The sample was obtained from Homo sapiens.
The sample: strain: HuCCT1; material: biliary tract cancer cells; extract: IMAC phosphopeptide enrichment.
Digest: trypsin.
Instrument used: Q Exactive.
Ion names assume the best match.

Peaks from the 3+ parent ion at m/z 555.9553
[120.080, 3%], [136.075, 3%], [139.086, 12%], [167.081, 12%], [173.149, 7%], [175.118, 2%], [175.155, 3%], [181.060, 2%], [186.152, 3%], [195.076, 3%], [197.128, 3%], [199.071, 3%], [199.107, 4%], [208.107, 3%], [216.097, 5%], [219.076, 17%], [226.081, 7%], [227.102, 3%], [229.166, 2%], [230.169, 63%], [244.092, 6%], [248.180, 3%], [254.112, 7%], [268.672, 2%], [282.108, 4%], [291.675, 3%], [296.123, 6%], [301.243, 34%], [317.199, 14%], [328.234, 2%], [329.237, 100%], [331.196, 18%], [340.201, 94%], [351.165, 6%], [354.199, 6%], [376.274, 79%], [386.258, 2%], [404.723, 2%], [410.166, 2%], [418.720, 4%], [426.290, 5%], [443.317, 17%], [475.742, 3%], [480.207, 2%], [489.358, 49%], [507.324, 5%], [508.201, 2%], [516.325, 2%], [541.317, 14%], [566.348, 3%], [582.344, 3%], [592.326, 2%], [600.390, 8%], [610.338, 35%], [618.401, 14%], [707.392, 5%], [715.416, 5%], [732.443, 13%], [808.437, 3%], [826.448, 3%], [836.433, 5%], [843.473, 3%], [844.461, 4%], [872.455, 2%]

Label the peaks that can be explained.
int PE-CO = 199.107 | int EN-CO = 216.097 | int EN-H2O = 226.081 | int PE = 227.102 | whole tag = 230.169 | int EN = 244.092 | a1 = 301.243 | b1 = 329.237 | y1 = 376.274 | b2 = 426.290 | y2 = 489.358 | b3 = 541.317 | y3-H2O = 600.390 | b4-H3PO4 = 610.338 | y3 = 618.401 | b5-H3PO4 = 707.392 | y4-NH3 = 715.416 | y4 = 732.443 | b6-H3PO4 = 836.433 | y5-H2O = 843.473 | y5-NH3 = 844.461

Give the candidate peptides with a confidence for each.
- (+229.16)-VPDS(+79.97)PENELK(+229.16) (99%)

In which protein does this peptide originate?
InaD-like protein (PATJ, Q8NI35), residues 519 to 528.

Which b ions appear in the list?
b1, b2 and b3.

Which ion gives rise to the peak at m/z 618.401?
The peak at m/z 618.401 is assigned to y3, which represents the last 3 residues (ELK), charge 1+.

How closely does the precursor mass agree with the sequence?
The m/z should be 555.9549 in theory, so the error is +0.8 ppm.